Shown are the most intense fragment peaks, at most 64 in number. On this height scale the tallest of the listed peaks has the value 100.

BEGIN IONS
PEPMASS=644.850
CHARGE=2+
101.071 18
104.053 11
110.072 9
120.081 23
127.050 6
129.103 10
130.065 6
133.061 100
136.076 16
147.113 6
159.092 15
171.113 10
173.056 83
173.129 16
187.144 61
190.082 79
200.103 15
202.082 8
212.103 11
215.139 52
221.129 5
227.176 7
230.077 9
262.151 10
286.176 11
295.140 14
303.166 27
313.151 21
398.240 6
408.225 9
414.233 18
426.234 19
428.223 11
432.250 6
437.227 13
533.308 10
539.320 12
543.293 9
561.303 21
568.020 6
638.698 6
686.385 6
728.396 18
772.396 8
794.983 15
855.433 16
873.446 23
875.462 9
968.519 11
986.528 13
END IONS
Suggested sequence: TLAQFPNTLLGN
Posterior probability: 99%
Not ruled out: -
Share of listed intensity explained: 78%
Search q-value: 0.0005
Observed mass: 1287.685 Da
Specificity: one end was not made by the enzyme
Assigned peaks:
Imm-Q: 101.071
Imm-F: 120.081
y1: 133.061
internal LG: 171.113
y2-NH3: 173.056
a2: 187.144
y2: 190.082
internal AQ: 200.103
internal PN: 212.103
b2: 215.139
internal LL: 227.176
b3: 286.176
internal PNT-H2O: 295.140
y3: 303.166
internal PNT: 313.151
y4-H2O: 398.240
b4: 414.233
internal PNTL: 426.234
a5: 533.308
internal PNTLL: 539.320
b5-H2O: 543.293
b5: 561.303
y7: 728.396
b7: 772.396
b8-H2O: 855.433
b8: 873.446
y8: 875.462
b9-H2O: 968.519
b9: 986.528

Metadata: The sample is from Mus musculus. The digesting enzyme was trypsin. Spectra from Q Exactive.